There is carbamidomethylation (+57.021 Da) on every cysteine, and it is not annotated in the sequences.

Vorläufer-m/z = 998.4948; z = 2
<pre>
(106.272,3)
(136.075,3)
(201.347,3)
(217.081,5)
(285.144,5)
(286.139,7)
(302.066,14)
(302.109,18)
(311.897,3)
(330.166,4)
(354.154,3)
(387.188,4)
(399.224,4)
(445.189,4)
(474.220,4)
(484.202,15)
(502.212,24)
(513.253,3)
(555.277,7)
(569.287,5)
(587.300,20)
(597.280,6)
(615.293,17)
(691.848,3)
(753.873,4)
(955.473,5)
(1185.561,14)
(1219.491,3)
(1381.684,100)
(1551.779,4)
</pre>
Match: TDIDGLPVTEETGLSFSSK (strong)
Modified residues: none | Molecular formula: C86H138N20O34 | Calculated mass: 1994.9684 Da | Explained intensity: 77% | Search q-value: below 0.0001 | Protein: N-acetyldiaminopimelate deacetylase (BSQ49_08345, A0A3Q8CYX0) | Protein positions: 70-88 | Protein's organism: Liquorilactobacillus hordei | Precursor neutral mass: 1994.975 Da
Peak identities: b(2) = 217.081, int IDG = 286.139, b(3) = 330.166, int IDGL = 399.224, b(4) = 445.189, a(5) = 474.220, b(5)-H2O = 484.202, b(5) = 502.212, y(5) = 555.277, a(6) = 587.300, b(6)-H2O = 597.280, b(6) = 615.293, y(9) = 955.473, y(11) = 1185.561, y(13) = 1381.684, y(15) = 1551.779

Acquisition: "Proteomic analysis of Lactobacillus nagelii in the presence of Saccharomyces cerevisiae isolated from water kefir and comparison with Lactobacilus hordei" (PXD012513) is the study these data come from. Sample conditions: organism: Liquorilactobacillus hordei; strain: TMW 1.1822; material: whole culture cells; treatment: none (single culture); time: 10 hour; medium: water kefir medium. Protease: trypsin. Which instrument and fragmentation? Q Exactive HF and HCD.